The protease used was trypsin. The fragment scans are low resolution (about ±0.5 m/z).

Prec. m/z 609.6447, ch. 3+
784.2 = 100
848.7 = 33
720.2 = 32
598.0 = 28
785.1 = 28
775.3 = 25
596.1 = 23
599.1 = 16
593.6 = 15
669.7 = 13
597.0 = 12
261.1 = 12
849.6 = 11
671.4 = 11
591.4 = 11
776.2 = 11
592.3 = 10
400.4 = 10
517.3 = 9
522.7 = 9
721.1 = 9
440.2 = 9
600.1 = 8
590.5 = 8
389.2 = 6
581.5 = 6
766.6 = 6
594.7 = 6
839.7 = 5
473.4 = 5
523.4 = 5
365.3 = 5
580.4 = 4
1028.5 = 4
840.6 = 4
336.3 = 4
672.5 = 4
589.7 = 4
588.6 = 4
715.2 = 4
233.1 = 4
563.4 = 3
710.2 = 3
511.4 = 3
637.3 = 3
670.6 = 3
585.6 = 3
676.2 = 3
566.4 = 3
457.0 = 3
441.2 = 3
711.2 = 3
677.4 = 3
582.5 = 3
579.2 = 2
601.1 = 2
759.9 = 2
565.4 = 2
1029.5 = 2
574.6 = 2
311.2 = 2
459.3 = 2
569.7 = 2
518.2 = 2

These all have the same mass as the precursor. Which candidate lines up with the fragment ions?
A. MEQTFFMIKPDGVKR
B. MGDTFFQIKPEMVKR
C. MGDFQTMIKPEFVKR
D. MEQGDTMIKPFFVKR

Choice A (MEQTFFMIKPDGVKR). Matched fragment ions of the b and y series: 17 for A, 2 for B, 4 for C and 8 for D.

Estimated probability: 0.90
Peak identities: 233.1: a2, 261.1: b2, 389.2: b3, 400.4: y7++, 457.0: y8++, 459.3: y4, 522.7: y9++, 596.1: y10++, 637.3: b5, 669.7: y11++, 671.4: y6, 672.5: y6 isotope, 720.2: y12++, 784.2: y13++ or b6, 848.7: y14++, 1028.5: b8, 1029.5: b8 isotope